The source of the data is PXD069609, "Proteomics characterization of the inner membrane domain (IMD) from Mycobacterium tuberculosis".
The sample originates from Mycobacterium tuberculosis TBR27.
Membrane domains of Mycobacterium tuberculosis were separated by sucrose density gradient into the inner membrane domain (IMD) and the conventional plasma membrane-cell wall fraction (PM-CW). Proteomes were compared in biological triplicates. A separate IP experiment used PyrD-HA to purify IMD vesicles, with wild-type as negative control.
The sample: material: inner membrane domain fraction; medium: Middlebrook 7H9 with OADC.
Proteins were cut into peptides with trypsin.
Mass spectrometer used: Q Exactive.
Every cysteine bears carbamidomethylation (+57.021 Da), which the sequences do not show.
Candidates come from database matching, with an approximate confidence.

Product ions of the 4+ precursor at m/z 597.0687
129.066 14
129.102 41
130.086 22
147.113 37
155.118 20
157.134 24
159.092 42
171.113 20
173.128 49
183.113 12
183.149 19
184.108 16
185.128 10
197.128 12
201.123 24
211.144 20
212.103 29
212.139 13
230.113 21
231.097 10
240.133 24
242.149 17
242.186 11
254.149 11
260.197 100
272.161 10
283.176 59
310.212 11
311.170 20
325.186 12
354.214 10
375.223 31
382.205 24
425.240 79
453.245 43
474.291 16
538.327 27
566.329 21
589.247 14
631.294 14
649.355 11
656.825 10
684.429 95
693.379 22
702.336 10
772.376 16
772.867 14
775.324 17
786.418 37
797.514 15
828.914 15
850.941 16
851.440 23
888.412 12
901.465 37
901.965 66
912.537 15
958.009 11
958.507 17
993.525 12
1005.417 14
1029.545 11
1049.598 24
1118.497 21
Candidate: AGTVAAITEWAQHHDIPLVDLK [secure, 99%]
Mods: none | Molecular formula: C108H169N29O32 | Calculated monoisotopic mass: 2384.2488 Da | Mass error: -1.3 ppm | Matched intensity: 78% | Backbone bonds with an ion: 16 of 21 | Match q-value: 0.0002 | Protein: Diglucosylglycerate octanoyltransferase (octT, P71725) | Residues: 179-200 | Taxon: Mycobacterium tuberculosis | Observed mass: 2384.246 Da | Order taken from the database: A1-G2, V4-A5, A11-H13, P17-L18
Interpreted peaks:
m/z 147.113: y1
m/z 260.197: y2
m/z 375.223: y3
m/z 474.291: y4
m/z 684.429: y6
m/z 797.514: y7
m/z 912.537: y8
m/z 1049.598: y9
m/z 693.379: y12++
m/z 786.418: y13++
m/z 850.941: y14++
m/z 901.465: y15++
m/z 958.009: y16++
m/z 993.525: y17++
m/z 129.066: b2
m/z 230.113: b3
m/z 129.102: y1-H2O
m/z 130.086: y1-NH3
m/z 242.186: y2-H2O
m/z 212.103: b3-H2O
m/z 311.170: b4-H2O
m/z 382.205: b5-H2O
m/z 453.245: b6-H2O
m/z 566.329: b7-H2O
m/z 157.134: internal AI-CO
m/z 171.113: internal VA
m/z 173.128: internal TV-CO
m/z 183.113: internal TV-H2O
m/z 183.149: internal IP-CO
m/z 185.128: internal AI
m/z 201.123: internal TV
m/z 211.144: internal IP
m/z 231.097: internal TE
m/z 242.149: internal VAA
m/z 254.149: internal TVA-H2O
m/z 272.161: internal TVA
m/z 310.212: internal PLV
m/z 425.240: internal PLVD
m/z 538.327: internal PLVDL
m/z 159.092: W immonium
m/z 851.440: y14++ M+1
m/z 901.965: y15++ M+1
m/z 958.507: y16++ M+1